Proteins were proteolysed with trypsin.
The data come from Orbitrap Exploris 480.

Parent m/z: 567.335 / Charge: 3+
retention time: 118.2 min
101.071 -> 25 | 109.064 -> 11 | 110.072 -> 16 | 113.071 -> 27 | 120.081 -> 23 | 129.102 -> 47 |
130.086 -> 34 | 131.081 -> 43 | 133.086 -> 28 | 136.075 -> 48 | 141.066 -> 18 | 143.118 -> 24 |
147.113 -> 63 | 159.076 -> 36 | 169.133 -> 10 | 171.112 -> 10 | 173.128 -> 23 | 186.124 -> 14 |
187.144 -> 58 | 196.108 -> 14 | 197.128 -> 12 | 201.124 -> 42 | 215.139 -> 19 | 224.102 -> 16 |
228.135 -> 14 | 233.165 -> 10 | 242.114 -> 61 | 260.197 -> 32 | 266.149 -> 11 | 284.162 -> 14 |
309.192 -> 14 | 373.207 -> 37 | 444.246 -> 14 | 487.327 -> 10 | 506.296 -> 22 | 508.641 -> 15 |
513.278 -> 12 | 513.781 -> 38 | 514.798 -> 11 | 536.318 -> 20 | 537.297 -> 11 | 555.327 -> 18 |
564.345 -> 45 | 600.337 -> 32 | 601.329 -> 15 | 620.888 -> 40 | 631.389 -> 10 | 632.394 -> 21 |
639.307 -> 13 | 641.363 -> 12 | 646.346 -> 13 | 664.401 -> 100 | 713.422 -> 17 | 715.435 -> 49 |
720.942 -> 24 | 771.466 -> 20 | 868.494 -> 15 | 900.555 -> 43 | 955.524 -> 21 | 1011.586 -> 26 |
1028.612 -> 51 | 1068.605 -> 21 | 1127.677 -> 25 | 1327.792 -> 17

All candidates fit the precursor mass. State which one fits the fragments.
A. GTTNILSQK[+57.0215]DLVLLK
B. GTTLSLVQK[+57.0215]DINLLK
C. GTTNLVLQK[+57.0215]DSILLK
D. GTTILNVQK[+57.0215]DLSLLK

B. For the b and y ions, the match counts are 7 for A, 16 for B, 6 for C and 10 for D.

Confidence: 90%
Identified fragments: imm(Q) 101.071; y1-H2O 129.102; y1-NH3 130.086; a2 131.081; b2-H2O 141.066; y1 147.113; b2 159.076; internal LS-CO 173.128; y3²⁺ 187.144; internal TL-H2O 197.128; internal LS 201.124; internal TL 215.139; internal VQ 228.135; b3-H2O 242.114; y2 260.197; b4 373.207; y4 487.327; y8-NH3²⁺ 506.296; y9²⁺ 564.345; y10²⁺ 620.888; y11²⁺ 664.401; y6 715.435; y12²⁺ 720.942; y13²⁺ 771.466; y7 900.555; y8-NH3 1011.586; y8 1028.612; y9 1127.677; y11 1327.792